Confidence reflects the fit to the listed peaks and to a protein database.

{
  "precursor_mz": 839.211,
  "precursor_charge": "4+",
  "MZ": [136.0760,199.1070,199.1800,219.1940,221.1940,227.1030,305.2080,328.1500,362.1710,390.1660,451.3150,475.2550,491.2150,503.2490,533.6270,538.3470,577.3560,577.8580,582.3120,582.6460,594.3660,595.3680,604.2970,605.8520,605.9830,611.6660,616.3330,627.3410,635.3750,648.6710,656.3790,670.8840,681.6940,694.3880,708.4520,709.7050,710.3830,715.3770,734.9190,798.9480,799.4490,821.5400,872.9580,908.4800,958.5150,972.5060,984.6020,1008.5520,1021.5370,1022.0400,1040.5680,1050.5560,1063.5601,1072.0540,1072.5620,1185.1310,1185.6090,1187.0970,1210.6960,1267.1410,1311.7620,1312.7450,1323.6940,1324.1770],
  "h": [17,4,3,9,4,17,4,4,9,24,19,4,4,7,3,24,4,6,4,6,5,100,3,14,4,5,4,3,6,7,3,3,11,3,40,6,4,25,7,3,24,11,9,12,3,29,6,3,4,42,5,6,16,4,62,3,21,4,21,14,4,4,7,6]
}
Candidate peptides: {"(itraq8)-NFGK(itraq8)VDAQEM(ox)AQVTPEYLLGSK(itraq8)": "99%"}
Elemental formula: C128[13C]21H241N36[15N]3O45S
Monoisotopic mass: 3352.8105 Da
Share of listed intensity explained: 77%
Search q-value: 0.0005
Protein: Carbamate kinase (PHATRDRAFT_24238, B7GEM7)
Protein positions: 232-253
Neutral mass: 3352.815 Da
Identified fragments:
  595.37 y(3)
  1072.56 b(14)^2
  1022.04 b(13)^2
  708.45 y(4)
  972.51 b(12)^2
  538.35 y(2)
  390.17 int(PEY)
  799.45 b(9)^2
  1185.61 b(16)^2
  1210.70 y(8)
  451.32 y(1)
  136.08 imm(Y)
  227.10 int(PE)
  1063.56 b(14)-18^2
  605.85 y(8)^2
  1267.14 b(17)^2
  908.48 b(11)^2
  821.54 y(5)
  872.96 b(10)^2
  503.25 int(PEYL)
  1323.69 b(18)^2
  734.92 b(8)^2
  984.60 y(6)
  635.38 b(6)^2
  577.86 b(5)^2
  328.15 int(TPE)
  616.33 int(PEYLL)
  491.22 int(TPEY)
  199.11 int(TP)
  577.36 y(3)-18
  670.88 b(7)^2
  656.38 y(9)^2

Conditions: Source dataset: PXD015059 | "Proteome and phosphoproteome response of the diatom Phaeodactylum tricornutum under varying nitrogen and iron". Material from Phaeodactylum tricornutum was analysed. Conditions of this sample: material: cells. Proteolytic enzyme: trypsin. Instrument: LTQ Orbitrap Velos.